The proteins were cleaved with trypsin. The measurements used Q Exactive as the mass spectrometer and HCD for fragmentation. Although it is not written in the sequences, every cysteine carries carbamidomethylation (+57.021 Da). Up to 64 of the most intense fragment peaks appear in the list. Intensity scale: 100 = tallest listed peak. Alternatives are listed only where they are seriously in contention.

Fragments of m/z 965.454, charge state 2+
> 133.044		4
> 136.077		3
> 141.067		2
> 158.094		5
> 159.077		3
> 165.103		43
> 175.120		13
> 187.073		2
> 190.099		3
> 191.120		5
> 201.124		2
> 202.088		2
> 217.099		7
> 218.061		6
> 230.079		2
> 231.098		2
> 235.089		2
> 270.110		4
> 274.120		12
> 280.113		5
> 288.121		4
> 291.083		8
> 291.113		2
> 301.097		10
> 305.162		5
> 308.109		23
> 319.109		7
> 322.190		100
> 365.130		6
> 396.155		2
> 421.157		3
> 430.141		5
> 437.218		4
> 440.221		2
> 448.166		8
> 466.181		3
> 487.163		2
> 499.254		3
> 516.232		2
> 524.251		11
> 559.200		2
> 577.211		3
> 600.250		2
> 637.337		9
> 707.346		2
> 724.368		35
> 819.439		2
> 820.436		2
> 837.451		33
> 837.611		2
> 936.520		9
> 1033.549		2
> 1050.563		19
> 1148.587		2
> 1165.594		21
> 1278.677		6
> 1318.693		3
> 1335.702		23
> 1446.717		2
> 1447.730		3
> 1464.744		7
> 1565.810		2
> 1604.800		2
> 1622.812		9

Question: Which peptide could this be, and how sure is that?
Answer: FCGTEGLDNVLSLSDFR
Conf.: 99%

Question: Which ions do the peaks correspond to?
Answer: 322.19 = y2 | 724.37 = y6 | 837.45 = y7 | 308.11 = b2 | 1335.70 = y12 | 1165.59 = y10 | 1050.56 = y9 | 175.12 = y1 | 524.25 = y4 | 301.10 = int(CGT-H2O) | 936.52 = y8 | 637.34 = y5 | 1622.81 = y15 | 448.17 = b4-H2O | 1464.74 = y13 | 319.11 = int(CGT) | 365.13 = b3 | 1278.68 = y11 | 218.06 = int(CG) | 280.11 = a2 | 305.16 = y2-NH3 | 158.09 = y1-NH3 | 270.11 = int(GTE-H2O) | 437.22 = y3 | 288.12 = int(GTE) | 133.04 = imm C(cam) | 159.08 = int(GT) | 466.18 = b4 | 1447.73 = y13-NH3 | 577.21 = b5-H2O | 141.07 = int(GT-H2O) | 187.07 = int(EG) | 707.35 = y6-NH3 | 201.12 = int(LS) | 230.08 = int(DN) | 819.44 = y7-H2O | 1033.55 = y9-NH3 | 231.10 = int(TE) | 1604.80 = y15-H2O

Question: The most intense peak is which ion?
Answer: The peak at m/z 322.190 is y2: the last 2 residues (FR), charge 1+.

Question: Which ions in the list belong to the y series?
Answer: y1, y2, y3, y4, y5, y6, y7, y8, y9, y10, y11, y12, y13 and y15.

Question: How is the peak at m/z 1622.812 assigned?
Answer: m/z 1622.812: y15, the last 15 residues (GTEGLDNVLSLSDFR), charge 1+.